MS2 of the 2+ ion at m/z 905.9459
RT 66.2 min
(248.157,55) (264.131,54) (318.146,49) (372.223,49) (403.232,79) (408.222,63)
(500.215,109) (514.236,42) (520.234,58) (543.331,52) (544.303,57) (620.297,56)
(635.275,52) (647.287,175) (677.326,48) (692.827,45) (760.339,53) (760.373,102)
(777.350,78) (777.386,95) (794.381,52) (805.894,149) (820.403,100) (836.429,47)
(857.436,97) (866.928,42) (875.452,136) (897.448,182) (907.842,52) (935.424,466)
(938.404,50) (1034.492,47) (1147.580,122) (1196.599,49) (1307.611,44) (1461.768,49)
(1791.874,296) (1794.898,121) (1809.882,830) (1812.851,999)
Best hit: QALGM[Oxidation]FLVGTDQMQAGK, 90%
Molecular formula: C77H127N21O25S2; Precursor mass error: +1.1 ppm; Protein: 3-hydroxyacyl-CoA dehydrogenase (SAMN05444388_102309, A0A1M5IZE1); Protein positions: 714-730; Residues whose order the peaks leave open: Q1-F6, G9-T10, D11-M13, Q14-K17
Peak labels: 403.232 [y4], 777.350 [y7], 935.424 [y9], 1034.492 [y10], 1147.580 [y11], 777.386 [b7], 760.339 [y7-17], 500.215 [b5-17], 647.287 [b6-17], 760.373 [b7-17], 897.448 [p-17^2+], 318.146 [int(LGM[Oxidation])]

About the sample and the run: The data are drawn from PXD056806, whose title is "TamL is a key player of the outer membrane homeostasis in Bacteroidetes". The sample was obtained from Flavobacterium johnsoniae. Recorded for this sample: medium: CYE medium. The proteins were cleaved with trypsin. Tandem mass spectra were obtained on timsTOF Pro.